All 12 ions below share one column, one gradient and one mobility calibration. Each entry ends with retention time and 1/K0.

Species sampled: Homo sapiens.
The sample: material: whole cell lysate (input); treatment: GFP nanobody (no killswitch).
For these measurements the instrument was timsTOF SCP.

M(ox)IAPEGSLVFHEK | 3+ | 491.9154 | 30.1 min | 0.825
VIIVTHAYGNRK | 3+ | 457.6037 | 18.3 min | 0.744
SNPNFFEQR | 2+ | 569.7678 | 26.6 min | 0.864
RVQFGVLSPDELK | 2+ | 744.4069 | 38.1 min | 1.025
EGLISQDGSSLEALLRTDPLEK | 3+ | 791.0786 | 53.5 min | 1.035
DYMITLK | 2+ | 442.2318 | 34.0 min | 0.784
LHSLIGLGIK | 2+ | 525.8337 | 35.6 min | 0.889
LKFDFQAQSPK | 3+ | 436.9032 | 29.9 min | 0.772
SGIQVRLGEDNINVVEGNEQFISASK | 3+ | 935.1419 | 43.1 min | 0.998
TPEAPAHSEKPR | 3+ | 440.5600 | 10.9 min | 0.784
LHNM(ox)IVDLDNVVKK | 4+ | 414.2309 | 37.4 min | 0.717
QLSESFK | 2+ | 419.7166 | 17.5 min | 0.790